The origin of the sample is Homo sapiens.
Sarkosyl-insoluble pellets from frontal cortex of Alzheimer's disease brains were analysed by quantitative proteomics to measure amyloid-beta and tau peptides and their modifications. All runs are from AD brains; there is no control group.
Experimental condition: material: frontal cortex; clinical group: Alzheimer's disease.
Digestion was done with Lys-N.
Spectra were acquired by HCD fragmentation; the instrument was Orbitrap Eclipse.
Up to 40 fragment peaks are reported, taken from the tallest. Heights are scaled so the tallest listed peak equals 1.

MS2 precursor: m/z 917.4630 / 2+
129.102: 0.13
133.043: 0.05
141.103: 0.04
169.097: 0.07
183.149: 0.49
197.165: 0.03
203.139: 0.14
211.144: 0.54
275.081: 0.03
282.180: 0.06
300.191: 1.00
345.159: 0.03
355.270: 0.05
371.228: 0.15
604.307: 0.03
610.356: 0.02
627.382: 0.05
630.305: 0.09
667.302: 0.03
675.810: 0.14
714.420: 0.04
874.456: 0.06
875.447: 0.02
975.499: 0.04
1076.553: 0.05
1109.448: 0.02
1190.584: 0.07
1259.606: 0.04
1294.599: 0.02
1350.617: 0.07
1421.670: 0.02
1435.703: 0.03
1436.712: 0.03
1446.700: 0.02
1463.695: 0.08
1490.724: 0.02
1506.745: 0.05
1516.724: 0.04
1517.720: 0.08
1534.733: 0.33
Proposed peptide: KIISNASC(+57.02)TTNC(+57.02)LAPLA
Reliability: 99%
Monoisotopic mass: 1832.9125 Da; Precursor error: -0.5 ppm; Bonds covered: 9 of 16
Labelled peaks:
imm(C(cam)): 133.043
internal AP-CO: 141.103
internal AP: 169.097
internal PL-CO: 183.149
y2: 203.139
internal PL: 211.144
internal NC(+57.02): 275.081
y3-H2O: 282.180
y3: 300.191
internal C(+57.02)LA: 345.159
b3: 355.270
y4: 371.228
b6-NH3: 610.356
b6: 627.382
b12-NH3 2+: 667.302
b12 2+: 675.810
b7: 714.420
b9: 975.499
b11: 1190.584
b12: 1350.617
a13: 1435.703
a13 13C: 1436.712
b13: 1463.695
a14: 1506.745
b14-H2O: 1516.724
b14-NH3: 1517.720
b14: 1534.733